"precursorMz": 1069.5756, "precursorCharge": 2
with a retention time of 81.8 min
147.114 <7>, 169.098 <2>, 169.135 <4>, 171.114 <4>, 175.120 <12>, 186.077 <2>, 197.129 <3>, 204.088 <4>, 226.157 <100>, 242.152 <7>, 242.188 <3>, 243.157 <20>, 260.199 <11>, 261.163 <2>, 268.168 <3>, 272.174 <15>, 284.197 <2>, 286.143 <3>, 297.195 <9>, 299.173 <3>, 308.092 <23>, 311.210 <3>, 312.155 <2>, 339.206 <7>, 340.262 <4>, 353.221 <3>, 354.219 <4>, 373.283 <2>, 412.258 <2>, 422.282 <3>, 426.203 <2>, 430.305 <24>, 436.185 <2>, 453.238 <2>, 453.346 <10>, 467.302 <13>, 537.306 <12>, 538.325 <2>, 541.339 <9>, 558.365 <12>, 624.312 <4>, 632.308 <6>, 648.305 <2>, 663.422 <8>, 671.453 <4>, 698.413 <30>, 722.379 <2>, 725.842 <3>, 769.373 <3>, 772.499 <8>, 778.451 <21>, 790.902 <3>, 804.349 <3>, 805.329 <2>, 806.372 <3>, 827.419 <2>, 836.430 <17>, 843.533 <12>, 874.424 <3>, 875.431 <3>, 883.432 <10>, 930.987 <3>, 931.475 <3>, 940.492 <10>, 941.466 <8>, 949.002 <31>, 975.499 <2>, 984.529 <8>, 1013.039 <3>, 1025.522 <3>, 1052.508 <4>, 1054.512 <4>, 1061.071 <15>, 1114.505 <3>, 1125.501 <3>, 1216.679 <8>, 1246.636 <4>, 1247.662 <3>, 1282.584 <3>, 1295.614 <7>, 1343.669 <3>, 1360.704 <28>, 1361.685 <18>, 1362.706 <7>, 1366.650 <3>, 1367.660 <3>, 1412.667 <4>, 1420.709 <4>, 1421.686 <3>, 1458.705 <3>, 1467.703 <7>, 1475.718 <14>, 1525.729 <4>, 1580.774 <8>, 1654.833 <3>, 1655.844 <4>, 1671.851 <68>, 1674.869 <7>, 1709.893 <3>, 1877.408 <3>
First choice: IGAPKPVDNC(+57.02)NEATLQGILK
Match confidence: very high, 99%
Mods: carbamidomethylation on C10 | Chemical formula: C92H156N26O30S | Intensity explained: 68% | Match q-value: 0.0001 | Source protein: Troponin I (IscW_ISCW023443, B7QKT0) | Residues: 70-89 | Residues whose order the peaks leave open: P6-V7, N9-E12
Fragment annotation: 147.114 = y(1), 169.098 = internal-AP, 169.135 = internal-PV-CO, 171.114 = b(2), 197.129 = internal-PV, 226.157 = internal-PK, 242.152 = b(3), 242.188 = y(2)-H2O, 260.199 = y(2), 284.197 = internal-GIL, 297.195 = internal-APK, 299.173 = internal-LQG, 311.210 = a(4), 312.155 = internal-PVD, 339.206 = b(4), 354.219 = internal-GAPK, 373.283 = y(3), 412.258 = internal-LQGI, 422.282 = internal-PKPV, 426.203 = internal-PVDN, 430.305 = y(4), 467.302 = b(5), 537.306 = internal-PKPVD, 541.339 = y(5)-NH3, 558.365 = y(5), 648.305 = b(12) 2+, 663.422 = b(7), 671.453 = y(6), 725.842 = b(14)-NH3 2+, 772.499 = y(7), 778.451 = b(8), 790.902 = b(15) 2+, 827.419 = y(15)-H2O 2+, 836.430 = y(15) 2+, 843.533 = y(8), 874.424 = b(17)-H2O 2+, 883.432 = b(17) 2+, 930.987 = b(18)-H2O 2+, 931.475 = b(18)-NH3 2+, 940.492 = y(17)-NH3 2+, 949.002 = y(17) 2+, 984.529 = y(18) 2+, 1013.039 = y(19) 2+, 1061.071 = p-NH3 2+, 1295.614 = b(12), 1343.669 = y(12)-NH3, 1360.704 = y(12), 1366.650 = b(13), 1367.660 = b(13) M+1, 1458.705 = y(13)-NH3, 1467.703 = b(14), 1475.718 = y(13), 1580.774 = b(15), 1654.833 = y(15)-NH3, 1655.844 = y(15)-NH3 M+1, 1671.851 = y(15)

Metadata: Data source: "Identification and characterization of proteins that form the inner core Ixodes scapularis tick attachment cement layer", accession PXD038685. Species in the dataset: Ixodes scapularis and Oryctolagus cuniculus. Conditions of this sample: extract: urea protein extract, trypsin digest. The enzyme used for digestion was trypsin. Data acquired on Q Exactive HF.